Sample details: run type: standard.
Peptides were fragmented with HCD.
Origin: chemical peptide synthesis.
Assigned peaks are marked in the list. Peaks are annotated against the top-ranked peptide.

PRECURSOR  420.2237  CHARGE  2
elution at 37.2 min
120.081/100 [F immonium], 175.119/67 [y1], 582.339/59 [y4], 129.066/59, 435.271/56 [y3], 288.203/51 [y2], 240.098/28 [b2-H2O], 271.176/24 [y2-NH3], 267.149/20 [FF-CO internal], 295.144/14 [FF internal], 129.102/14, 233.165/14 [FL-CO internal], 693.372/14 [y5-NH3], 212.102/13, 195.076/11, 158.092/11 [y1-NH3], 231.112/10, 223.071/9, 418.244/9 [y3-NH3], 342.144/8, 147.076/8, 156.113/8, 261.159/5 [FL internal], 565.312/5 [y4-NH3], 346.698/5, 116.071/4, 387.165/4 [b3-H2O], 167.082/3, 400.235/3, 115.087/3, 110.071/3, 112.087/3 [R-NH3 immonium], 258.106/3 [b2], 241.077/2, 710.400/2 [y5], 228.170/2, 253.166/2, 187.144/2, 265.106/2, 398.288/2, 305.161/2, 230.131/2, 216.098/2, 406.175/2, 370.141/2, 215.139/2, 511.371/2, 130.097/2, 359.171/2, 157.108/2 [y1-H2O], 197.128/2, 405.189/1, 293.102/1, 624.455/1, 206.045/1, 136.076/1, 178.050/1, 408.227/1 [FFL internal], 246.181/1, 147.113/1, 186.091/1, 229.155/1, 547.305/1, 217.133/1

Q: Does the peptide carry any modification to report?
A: No modification to report.

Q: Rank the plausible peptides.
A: EQFFLR
Probability: 0.99
Not ruled out: none found

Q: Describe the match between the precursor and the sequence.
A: The calculated m/z equals 420.2241; accordingly, the error equals -1.1 ppm.

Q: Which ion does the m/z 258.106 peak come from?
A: At m/z 258.106 the ion is b2, which denotes the first 2 residues (EQ), charge 1+.